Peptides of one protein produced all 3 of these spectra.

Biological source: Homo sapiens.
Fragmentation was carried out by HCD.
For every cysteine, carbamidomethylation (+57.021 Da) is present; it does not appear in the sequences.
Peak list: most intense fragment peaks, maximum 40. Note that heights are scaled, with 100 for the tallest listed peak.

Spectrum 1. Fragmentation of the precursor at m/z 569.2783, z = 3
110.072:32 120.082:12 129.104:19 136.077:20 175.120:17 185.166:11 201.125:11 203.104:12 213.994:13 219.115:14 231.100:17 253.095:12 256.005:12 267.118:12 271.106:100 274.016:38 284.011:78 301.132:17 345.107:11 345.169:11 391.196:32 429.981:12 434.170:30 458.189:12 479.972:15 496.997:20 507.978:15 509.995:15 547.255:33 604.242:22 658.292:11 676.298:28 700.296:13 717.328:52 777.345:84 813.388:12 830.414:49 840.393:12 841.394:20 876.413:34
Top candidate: MKDNDLLVTELYHD
Probability: 0.98
What each peak is:
  110.072 imm(H)
  136.077 imm(Y)
  201.125 internal VT
  203.104 internal TE-CO
  231.100 internal TE
  253.095 y_2-H2O
  271.106 y_2
  301.132 internal YH
  345.107 internal DND
  434.170 y_3
  458.189 internal DNDL
  547.255 y_4
  604.242 b_5
  658.292 y_5-H2O
  676.298 y_5
  700.296 b_6-NH3
  717.328 b_6
  777.345 y_6
  813.388 b_7-NH3
  830.414 b_7
  876.413 y_7

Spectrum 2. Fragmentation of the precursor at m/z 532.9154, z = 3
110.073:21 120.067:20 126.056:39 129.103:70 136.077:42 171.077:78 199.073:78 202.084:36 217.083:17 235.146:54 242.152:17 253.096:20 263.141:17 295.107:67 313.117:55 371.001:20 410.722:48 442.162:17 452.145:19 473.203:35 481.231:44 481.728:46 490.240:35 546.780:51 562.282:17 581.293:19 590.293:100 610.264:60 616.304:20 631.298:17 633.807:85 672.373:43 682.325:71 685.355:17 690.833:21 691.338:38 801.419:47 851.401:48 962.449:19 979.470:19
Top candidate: ESNSSLQLQHHDTT
Probability: 0.99
What each peak is:
  110.073 imm(H)
  120.067 y_1
  199.073 b_2-H2O
  202.084 internal SN
  217.083 b_2
  242.152 internal LQ
  253.096 internal HD
  313.117 b_3-H2O
  473.203 y_4
  481.231 y_8-H2O 2+
  481.728 y_8-NH3 2+
  490.240 y_8 2+
  546.780 y_9 2+
  581.293 y_10-H2O 2+
  590.293 y_10 2+
  610.264 y_5
  631.298 b_11 2+
  633.807 y_11 2+
  682.325 y_12-NH3 2+
  690.833 y_12 2+
  851.401 y_7
  962.449 y_8-NH3
  979.470 y_8

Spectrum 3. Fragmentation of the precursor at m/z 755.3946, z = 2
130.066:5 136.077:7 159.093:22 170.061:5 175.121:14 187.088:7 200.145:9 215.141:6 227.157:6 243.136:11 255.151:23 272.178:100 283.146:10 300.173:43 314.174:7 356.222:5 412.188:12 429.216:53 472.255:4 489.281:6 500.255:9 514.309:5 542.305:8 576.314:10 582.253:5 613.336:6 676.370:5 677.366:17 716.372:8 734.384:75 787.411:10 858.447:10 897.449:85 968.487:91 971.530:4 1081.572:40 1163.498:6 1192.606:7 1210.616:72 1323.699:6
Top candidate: WIEIAYGTSSGAVR
Probability: 0.99
What each peak is:
  136.077 imm(Y)
  159.093 imm(W)
  175.121 y_1
  215.141 internal IE-CO
  243.136 internal IE
  272.178 a_2
  300.173 b_2
  314.174 internal EIA
  356.222 internal IEI
  429.216 b_3
  472.255 y_5-NH3
  489.281 y_5
  514.309 a_4
  542.305 b_4
  576.314 y_6
  613.336 b_5
  677.366 y_7
  716.372 y_8-H2O
  734.384 y_8
  897.449 y_9
  968.487 y_10
  1081.572 y_11
  1192.606 y_12-H2O
  1210.616 y_12
  1323.699 y_13

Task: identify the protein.
BTB/POZ domain-containing protein KCTD3 (KCTD3, Q9Y597).

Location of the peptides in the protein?
MKDNDLLVTELYHD (349-362), WIEIAYGTSSGAVR (385-398), ESNSSLQLQHHDTT (625-638).

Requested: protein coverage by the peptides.
5% (42 of 815 residues).